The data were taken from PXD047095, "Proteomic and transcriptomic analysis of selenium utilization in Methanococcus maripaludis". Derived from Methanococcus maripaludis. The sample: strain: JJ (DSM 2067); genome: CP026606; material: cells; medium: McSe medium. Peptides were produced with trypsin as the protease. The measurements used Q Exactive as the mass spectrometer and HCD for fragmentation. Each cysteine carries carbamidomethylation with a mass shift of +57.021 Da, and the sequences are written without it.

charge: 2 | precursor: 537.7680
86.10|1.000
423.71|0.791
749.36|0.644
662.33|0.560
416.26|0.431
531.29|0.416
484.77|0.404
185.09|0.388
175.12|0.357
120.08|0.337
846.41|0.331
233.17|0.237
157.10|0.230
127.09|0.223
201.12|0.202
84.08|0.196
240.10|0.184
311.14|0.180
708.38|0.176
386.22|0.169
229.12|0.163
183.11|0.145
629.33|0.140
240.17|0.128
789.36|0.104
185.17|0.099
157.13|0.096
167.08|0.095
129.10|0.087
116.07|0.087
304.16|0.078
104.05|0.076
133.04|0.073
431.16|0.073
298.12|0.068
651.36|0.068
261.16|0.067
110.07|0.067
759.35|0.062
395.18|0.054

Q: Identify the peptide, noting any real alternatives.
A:
  LDPSMDGAIR, 0.99

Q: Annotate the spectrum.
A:
m/z 86.10: imm. L/I
m/z 104.05: imm. M
m/z 157.10: internal-PS-CO
m/z 167.08: internal-PS-H2O
m/z 175.12: y1
m/z 185.09: internal-PS
m/z 201.12: a2
m/z 229.12: b2
m/z 416.26: y4
m/z 423.71: y8 2+
m/z 431.16: internal-DPSM
m/z 531.29: y5
m/z 662.33: y6
m/z 749.36: y7
m/z 846.41: y8

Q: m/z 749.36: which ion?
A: Ion y7 is the peak at m/z 749.36: the last 7 residues (SMDGAIR), charge 1+.

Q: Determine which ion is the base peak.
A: m/z 86.10 = imm. L/I; the immonium ion of leucine or isoleucine.

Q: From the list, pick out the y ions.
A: y1, y4, y5, y6, y7 and y8.